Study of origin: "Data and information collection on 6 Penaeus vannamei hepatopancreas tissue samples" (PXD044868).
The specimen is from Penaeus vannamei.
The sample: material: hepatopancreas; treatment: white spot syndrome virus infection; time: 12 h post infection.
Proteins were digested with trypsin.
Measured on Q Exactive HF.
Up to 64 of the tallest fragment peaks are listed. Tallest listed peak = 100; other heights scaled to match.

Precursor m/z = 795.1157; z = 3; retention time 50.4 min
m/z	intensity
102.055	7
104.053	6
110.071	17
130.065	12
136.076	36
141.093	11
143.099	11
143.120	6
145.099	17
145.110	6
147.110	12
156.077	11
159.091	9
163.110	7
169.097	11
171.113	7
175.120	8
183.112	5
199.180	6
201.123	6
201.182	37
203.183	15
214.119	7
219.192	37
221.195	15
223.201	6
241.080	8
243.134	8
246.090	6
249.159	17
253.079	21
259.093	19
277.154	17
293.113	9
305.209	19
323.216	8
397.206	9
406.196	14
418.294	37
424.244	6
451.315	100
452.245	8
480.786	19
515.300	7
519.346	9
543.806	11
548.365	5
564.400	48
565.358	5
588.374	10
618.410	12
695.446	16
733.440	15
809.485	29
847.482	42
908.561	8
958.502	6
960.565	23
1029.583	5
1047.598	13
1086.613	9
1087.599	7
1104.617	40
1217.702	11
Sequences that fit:
1. (itraq8)-LTVN(deam)NISGIEEVNMIK(itraq8)	98%
Molecular formula: C90[13C]14H179N25[15N]2O33S; Precursor mass error: -1.6 ppm; Intensity explained: 52%; Backbone bonds with an ion: 14 of 15; From protein: Transcription factor BTF3 (C7M84_019197, A0A3R7LS46); Location: 48-63; Protein's organism: Penaeus vannamei; Order taken from the database: none
Fragment matches:
102.055	7	imm E
104.053	6	imm M
110.071	17	?
130.065	12	?
136.076	36	?
141.093	11	?
143.099	11	?
143.120	6	int. GI-CO
145.099	17	?
145.110	6	?
147.110	12	?
156.077	11	?
159.091	9	?
163.110	7	?
169.097	11	?
171.113	7	int. GI
175.120	8	?
183.112	5	int. TV-H2O
199.180	6	?
201.123	6	int. TV
201.182	37	?
203.183	15	?
214.119	7	int. VN
219.192	37	?
221.195	15	?
223.201	6	?
241.080	8	int. EE-H2O
243.134	8	int. IE
246.090	6	int. NM
249.159	17	?
253.079	21	?
259.093	19	int. EE
277.154	17	?
293.113	9	?
305.209	19	?
323.216	8	?
397.206	9	?
406.196	14	?
418.294	37	b1
424.244	6	?
451.315	100	y1
452.245	8	?
480.786	19	?
515.300	7	?
519.346	9	b2
543.806	11	?
548.365	5	?
564.400	48	y2
565.358	5	?
588.374	10	?
618.410	12	b3
695.446	16	y3
733.440	15	b4
809.485	29	y4
847.482	42	b5
908.561	8	y5
958.502	6	?
960.565	23	b6
1029.583	5	b7-H2O
1047.598	13	b7
1086.613	9	b8-H2O
1087.599	7	b8-NH3
1104.617	40	b8
1217.702	11	b9